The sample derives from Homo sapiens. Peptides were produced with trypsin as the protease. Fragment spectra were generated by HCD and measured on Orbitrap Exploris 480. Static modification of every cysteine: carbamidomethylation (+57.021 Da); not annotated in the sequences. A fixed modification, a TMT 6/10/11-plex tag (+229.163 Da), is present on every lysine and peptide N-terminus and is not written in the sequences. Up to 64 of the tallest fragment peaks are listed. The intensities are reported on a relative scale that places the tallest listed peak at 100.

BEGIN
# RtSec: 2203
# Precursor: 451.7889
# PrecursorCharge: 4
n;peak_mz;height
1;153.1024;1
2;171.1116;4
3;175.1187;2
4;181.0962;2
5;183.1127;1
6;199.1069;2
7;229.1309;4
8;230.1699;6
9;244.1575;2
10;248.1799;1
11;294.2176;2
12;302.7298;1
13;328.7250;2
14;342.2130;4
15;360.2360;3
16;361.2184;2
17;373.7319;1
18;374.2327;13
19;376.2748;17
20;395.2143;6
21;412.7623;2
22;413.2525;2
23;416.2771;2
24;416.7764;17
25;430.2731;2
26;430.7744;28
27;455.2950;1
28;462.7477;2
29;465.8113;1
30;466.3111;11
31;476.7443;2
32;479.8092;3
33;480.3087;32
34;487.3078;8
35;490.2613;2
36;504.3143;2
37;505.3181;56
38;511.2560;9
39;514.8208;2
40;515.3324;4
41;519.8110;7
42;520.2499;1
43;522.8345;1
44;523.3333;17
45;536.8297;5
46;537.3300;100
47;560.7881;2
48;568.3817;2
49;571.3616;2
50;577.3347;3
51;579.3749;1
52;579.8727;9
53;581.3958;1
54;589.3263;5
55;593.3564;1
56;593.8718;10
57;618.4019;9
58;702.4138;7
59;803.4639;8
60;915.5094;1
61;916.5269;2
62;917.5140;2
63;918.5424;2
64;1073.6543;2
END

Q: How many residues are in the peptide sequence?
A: Residue count: 9.

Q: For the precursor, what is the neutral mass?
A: Result 1803.126 Da; calc: (m/z − 1.00728) × 4.

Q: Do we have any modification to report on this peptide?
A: No, none to report.

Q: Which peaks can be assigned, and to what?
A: y1 +K at 376.2748, y2 +E at 505.3181, y3 +I at 618.4019, b1^2 +K at 294.2176, b2^2 +C at 374.2327, b3^2 +L at 430.7744, b4^2 +V at 480.3087, b5 +N at 1073.6543, b5^2 at 537.3300, b6^2 +L at 593.8718, y2-H2O at 487.3078, y2-H2O^2 at 244.1575, whole tag at 230.1699

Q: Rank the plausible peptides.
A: KCLVNLIEK (high)